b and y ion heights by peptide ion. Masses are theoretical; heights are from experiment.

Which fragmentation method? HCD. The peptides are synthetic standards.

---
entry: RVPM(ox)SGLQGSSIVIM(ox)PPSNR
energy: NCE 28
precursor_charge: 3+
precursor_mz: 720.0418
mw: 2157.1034
mz: [175.119, 256.177, 285.653, 322.663, 359.171, 376.194, 379.205, 415.713, 443.234, 465.247, 471.745, 473.247, 500.265, 515.261, 558.777, 570.299, 615.319, 644.318, 664.853, 717.335, 721.395, 757.403, 786.414, 794.913, 830.419, 885.461, 903.448, 929.487, 942.483, 1029.515, 1042.571, 1116.547, 1129.603, 1229.631, 1273.657, 1328.699]
height: [22, 67, 202, 11, 79, 34, 45, 67, 90, 11, 157, 67, 34, 67, 79, 999, 123, 56, 303, 382, 90, 90, 11, 79, 427, 90, 11, 337, 45, 34, 56, 123, 56, 135, 34, 90]
label: ["y1", "b2", "y5(2+)", "b6(2+)", "y6(2+)", "y3", "b7(2+)", "y7(2+)", "b8(2+)", "y8(2+)", "b9(2+)", "y4", "b4", "b10(2+)", "b11(2+)", "y5", "b12(2+)", "b6", "b13(2+)", "y6", "b14(2+)", "b7", "y15(2+)", "b15(2+)", "y7", "b8", "y17(2+)", "y8", "b9", "b10", "y9", "b11", "y10", "b12", "y12", "b13"]

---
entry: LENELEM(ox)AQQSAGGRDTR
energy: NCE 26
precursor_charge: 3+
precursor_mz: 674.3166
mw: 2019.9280
mz: [243.134, 276.167, 331.172, 357.177, 366.691, 410.207, 474.236, 486.219, 538.266, 573.784, 599.304, 647.302, 711.823, 728.346, 768.365, 832.886, 873.392, 889.908, 946.419, 954.429]
height: [320, 250, 20, 120, 10, 30, 30, 130, 60, 130, 40, 260, 609, 20, 529, 240, 60, 999, 50, 190]
label: ["b2", "y2", "y6(2+)", "b3", "y7(2+)", "y8(2+)", "y9(2+)", "b4", "y10(2+)", "y11(2+)", "b5", "y12(2+)", "y13(2+)", "b6", "y14(2+)", "y15(2+)", "b16(2+)", "y16(2+)", "b8", "y17(2+)"]

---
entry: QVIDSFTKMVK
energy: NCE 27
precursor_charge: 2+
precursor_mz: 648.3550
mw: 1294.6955
mz: [147.113, 228.134, 246.181, 341.218, 377.222, 420.736, 478.250, 505.317, 525.768, 534.792, 543.277, 575.302, 584.326, 606.364, 753.433, 791.393, 840.465, 955.492, 1050.529, 1068.576, 1149.597, 1167.644]
height: [340, 500, 150, 100, 150, 140, 110, 70, 40, 310, 50, 70, 80, 140, 140, 40, 340, 569, 70, 999, 120, 60]
label: ["y1", "b2", "y2", "b3", "y3", "y7(2+)", "y8(2+)", "y4", "b9(2+)", "y9(2+)", "b5", "b10(2+)", "y10(2+)", "y5", "y6", "b7", "y7", "y8", "b9", "y9", "b10", "y10"]

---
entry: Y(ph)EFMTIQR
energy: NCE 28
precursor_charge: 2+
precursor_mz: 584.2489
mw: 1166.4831
mz: [175.119, 303.178, 373.080, 416.262, 517.309, 520.148, 648.350, 795.418]
height: [190, 230, 649, 220, 759, 210, 629, 999]
label: ["y1", "y2", "b2", "y3", "y4", "b3", "y5", "y6"]

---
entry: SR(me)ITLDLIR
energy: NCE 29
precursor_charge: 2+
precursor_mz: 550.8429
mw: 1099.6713
mz: [175.119, 258.156, 288.203, 401.287, 407.245, 516.314, 585.372, 629.398, 700.399, 730.446, 813.483, 843.530, 926.567]
height: [430, 40, 20, 929, 20, 50, 10, 50, 999, 200, 330, 310, 270]
label: ["y1", "b2", "y2", "y3", "b7(2+)", "y4", "b5", "y5", "b6", "y6", "b7", "y7", "b8"]

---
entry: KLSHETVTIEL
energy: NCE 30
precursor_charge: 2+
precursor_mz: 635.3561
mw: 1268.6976
mz: [132.102, 242.186, 261.145, 329.218, 348.687, 374.229, 398.222, 448.745, 466.277, 475.276, 505.287, 569.809, 595.320, 696.367, 795.436, 896.484, 1009.568, 1138.610]
height: [333, 24, 333, 24, 71, 95, 190, 999, 95, 48, 500, 619, 166, 143, 476, 975, 761, 262]
label: ["y1", "b2", "y2", "b3", "b6(2+)", "y3", "b7(2+)", "b8(2+)", "b4", "y4", "b9(2+)", "b10(2+)", "b5", "b6", "b7", "b8", "b9", "b10"]